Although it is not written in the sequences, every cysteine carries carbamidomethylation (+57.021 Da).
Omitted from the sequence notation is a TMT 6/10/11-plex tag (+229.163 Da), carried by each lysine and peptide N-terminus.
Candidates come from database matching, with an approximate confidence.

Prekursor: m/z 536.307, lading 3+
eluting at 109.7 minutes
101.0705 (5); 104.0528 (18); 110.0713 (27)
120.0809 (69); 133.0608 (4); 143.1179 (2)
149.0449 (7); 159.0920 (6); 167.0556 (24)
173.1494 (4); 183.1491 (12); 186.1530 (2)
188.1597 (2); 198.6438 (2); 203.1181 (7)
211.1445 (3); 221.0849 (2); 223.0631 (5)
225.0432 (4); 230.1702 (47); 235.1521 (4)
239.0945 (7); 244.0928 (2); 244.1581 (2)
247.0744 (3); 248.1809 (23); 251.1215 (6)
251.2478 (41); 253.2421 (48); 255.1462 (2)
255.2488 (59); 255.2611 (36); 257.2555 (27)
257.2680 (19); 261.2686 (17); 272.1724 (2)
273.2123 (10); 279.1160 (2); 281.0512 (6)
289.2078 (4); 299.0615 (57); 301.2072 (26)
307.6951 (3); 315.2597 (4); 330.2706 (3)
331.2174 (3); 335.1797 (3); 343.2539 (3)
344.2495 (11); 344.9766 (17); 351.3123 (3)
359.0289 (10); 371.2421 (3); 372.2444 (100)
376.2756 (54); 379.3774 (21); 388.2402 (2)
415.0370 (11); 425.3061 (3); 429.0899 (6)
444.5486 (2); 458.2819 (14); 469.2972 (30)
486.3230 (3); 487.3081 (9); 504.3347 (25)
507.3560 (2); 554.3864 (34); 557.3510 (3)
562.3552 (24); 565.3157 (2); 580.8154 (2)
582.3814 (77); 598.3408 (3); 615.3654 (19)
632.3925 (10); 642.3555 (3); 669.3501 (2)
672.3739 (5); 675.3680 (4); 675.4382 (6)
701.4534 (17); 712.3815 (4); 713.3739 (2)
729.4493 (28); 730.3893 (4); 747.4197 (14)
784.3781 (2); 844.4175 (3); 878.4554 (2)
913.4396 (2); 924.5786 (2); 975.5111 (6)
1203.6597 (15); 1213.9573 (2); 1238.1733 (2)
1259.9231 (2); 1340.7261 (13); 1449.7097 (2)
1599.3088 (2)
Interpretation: AAPIFMDQQK
Confidence: 0.99
Lower-ranked matches: none in contention
PTMs: only the fixed ones
Elemental formula: C67[13C]8H121N15[15N]2O19S
Calculated mass: 1605.8954 Da
Cleavages seen: 9 of 9
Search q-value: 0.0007
From protein: Alanine--glyoxylate aminotransferase (A0A3Q2FHK7)
Location: 226-235
Measured neutral mass: 1605.899 Da
Cleavage: one end was not made by the enzyme
Fragment assignments: y1 = 376.28, y2 = 504.33, y3 = 632.39, y4 = 747.42, y5 = 878.46, b1 = 301.21, b2 = 372.24, b3 = 469.30, b4 = 582.38, b5 = 729.45, b7 = 975.51, y2-H2O = 486.32, y2-NH3 = 487.31, y2-NH3++ = 244.16, y3-NH3 = 615.37, y4-NH3 = 730.39, a1 = 273.21, a2 = 344.25, a4 = 554.39, a5 = 701.45, Q immonium = 101.07, M immonium = 104.05, F immonium = 120.08, whole tag = 230.17

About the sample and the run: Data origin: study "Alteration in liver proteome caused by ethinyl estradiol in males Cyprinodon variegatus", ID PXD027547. Sampled organism(s): Cyprinodon variegatus. Conditions of this sample: run type: fraction series; material: liver; sex: male; TMT mix: 5 ethinyl estradiol 100 ng/L pools and 5 solvent control (DMSO) pools; time: 7 days exposure. The protease here was trypsin. MS/MS acquired on LTQ Orbitrap Elite.